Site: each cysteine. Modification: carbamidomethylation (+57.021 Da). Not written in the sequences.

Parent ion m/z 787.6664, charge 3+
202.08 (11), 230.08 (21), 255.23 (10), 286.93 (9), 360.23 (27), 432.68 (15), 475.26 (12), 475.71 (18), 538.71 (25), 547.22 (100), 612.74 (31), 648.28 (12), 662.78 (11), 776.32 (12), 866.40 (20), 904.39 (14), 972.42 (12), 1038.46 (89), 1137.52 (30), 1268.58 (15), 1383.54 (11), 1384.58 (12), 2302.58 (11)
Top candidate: NDSTHANTHDMVGDNNYDGGVK
Probability: 90%
PTMs: none
Calculated monoisotopic mass: 2359.9724 Da
Precursor error: +2.1 ppm
Intensity explained: 74%
Backbone bonds with an ion: 8 of 21
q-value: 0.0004
Observed mass: 2359.977 Da
Stretches of unproven order: N1-D2, S3-T4, H5-D10, G13-D14, N15-Y17, G19-K22
Peak assignments: a2 at 202.08, b2 at 230.08, y4 at 360.23, y5 at 475.26, b10-NH3++ at 538.71, b10++ at 547.22, b11++ at 612.74, y8 at 866.40, y18++ at 972.42, y10 at 1038.46, y11 at 1137.52, y12 at 1268.58

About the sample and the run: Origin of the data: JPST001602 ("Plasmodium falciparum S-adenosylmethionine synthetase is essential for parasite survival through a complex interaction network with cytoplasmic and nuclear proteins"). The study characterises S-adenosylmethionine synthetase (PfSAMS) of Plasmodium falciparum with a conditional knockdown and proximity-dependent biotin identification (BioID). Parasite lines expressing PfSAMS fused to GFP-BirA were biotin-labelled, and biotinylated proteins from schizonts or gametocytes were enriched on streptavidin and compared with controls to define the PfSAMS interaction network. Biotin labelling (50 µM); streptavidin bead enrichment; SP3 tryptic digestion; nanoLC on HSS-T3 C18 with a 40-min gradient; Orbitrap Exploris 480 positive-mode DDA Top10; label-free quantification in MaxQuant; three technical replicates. Sample details: organism: Plasmodium falciparum; strain: NF54; extract: streptavidin pull-down of biotinylated proteins; method: nanoLC-MS/MS Orbitrap Exploris 480 DDA positive mode. Proteins were cut into peptides with trypsin. Dissociation method: HCD.